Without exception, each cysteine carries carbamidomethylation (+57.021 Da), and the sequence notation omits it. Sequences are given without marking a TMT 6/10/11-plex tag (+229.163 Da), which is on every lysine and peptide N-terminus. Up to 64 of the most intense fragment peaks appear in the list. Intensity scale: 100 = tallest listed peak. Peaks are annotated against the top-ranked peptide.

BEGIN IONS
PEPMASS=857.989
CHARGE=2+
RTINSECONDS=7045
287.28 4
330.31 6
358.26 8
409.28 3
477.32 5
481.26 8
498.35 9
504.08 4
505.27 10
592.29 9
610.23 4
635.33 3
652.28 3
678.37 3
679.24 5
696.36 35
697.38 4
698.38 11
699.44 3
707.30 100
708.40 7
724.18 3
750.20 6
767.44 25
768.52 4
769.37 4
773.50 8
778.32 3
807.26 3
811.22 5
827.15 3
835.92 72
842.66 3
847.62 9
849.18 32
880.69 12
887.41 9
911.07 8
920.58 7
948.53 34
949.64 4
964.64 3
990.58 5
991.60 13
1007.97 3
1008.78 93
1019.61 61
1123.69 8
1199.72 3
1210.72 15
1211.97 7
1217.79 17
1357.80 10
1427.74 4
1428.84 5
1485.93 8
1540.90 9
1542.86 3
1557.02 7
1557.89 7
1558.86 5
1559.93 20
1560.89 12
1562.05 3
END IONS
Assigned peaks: 287.28 [b(1)+], 330.31 [a(2)+], 358.26 [b(2)+], 477.32 [a(3)+], 481.26 [y(4)-NH3+], 498.35 [y(4)+], 505.27 [b(3)+], 592.29 [b(4)+], 678.37 [y(6)-H2O+], 696.36 [y(6)+], 697.38 [y(6)+ isotope], 707.30 [b(5)+], 708.40 [b(5)+ isotope], 767.44 [y(7)+], 768.52 [y(7)+ isotope], 849.18 [prec-H2O++], 880.69 [y(8)+], 920.58 [a(7)+], 948.53 [b(7)+], 949.64 [b(7)+ isotope], 990.58 [y(9)-H2O+], 991.60 [y(9)-NH3+ or a(8)+], 1008.78 [y(9)+], 1019.61 [b(8)+], 1123.69 [y(10)+], 1199.72 [b(10)-H2O+], 1210.72 [y(11)+], 1217.79 [b(10)+], 1357.80 [y(12)+], 1427.74 [b(12)+], 1428.84 [y(13)+], 1540.90 [b(13)+]
Candidate: GAFSDQLAPTPLLR
Confidence in the match: firm
Modifications: only the fixed ones | Formula: C75[13C]4H128N19[15N]O22 | Theoretical neutral mass: 1713.9617 Da | Intensity explained: 70% | Bonds covered: 11 of 13 | Protein match: E3 ubiquitin-protein ligase (PAPYR_3188, A0ABQ8UN07) | Protein's organism: Paratrimastix pyriformis | Observed mass: 1713.963 Da | Stretches of unproven order: P9-T10, P11-L12

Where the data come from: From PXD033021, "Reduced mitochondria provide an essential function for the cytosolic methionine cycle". The sample was prepared from Paratrimastix pyriformis. Protease: trypsin. The spectra come from Orbitrap Fusion, and fragmentation was by CID. Low-resolution MS/MS; allow 0.5 m/z on fragment masses.